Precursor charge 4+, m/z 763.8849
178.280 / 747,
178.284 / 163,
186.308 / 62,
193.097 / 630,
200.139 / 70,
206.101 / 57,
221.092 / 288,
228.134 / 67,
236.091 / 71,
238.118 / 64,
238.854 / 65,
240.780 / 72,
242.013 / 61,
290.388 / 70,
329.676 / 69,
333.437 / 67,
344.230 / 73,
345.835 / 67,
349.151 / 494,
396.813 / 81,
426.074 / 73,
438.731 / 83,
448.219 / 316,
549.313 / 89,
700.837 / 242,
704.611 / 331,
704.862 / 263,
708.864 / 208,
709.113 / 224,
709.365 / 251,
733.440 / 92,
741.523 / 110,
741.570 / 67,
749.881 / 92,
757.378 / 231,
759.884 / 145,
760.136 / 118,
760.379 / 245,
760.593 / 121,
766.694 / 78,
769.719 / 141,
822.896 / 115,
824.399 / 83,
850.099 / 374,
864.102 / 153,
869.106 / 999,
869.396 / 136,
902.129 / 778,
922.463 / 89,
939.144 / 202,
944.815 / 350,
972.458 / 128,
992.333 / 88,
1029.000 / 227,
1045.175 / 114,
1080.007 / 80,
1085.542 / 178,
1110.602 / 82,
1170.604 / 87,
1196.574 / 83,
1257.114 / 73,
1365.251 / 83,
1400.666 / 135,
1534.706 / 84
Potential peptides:
#1 GYQVGGAIHIIANNMIGFTTESAESRSTK | probable, 90%
PTMs: none
Molecular formula: C131H210N38O44S
Organism: Bacillus subtilis
Observed mass: 3051.510 Da
Stretches of unproven order: G1-Y2, G6-I8, A12-N14, G17-F18, T19-K29
What each peak is:
m/z 193.10: a2
m/z 200.14: int(QV-CO)
m/z 221.09: b2
m/z 228.13: int(QV)
m/z 349.15: b3
m/z 448.22: b4
m/z 700.84: y13^2+
m/z 708.86: y27^4+
m/z 709.11: y27^4+ isotope
m/z 709.37: y27^4+ 2nd isotope
m/z 757.38: y14^2+
m/z 769.72: y21^3+
m/z 822.90: y15^2+
m/z 850.10: y24^3+
m/z 869.11: y25^3+
m/z 902.13: y26^3+
m/z 944.82: y27^3+
m/z 972.46: y18^2+
m/z 1029.00: y19^2+
m/z 1085.54: y20^2+
m/z 1196.57: y11
m/z 1400.67: y13

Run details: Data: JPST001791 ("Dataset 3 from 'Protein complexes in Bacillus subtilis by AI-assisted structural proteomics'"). Taxonomy: Bacillus subtilis subsp. subtilis str. 168. Experimental condition: strain: 168; material: cells, soluble proteome; treatment: in-cell crosslinking with DSSO; extract: crosslinked peptides enriched by cation exchange and size exclusion chromatography. Digestion of the proteins employed trypsin. Acquisition instrument: Orbitrap Fusion Lumos.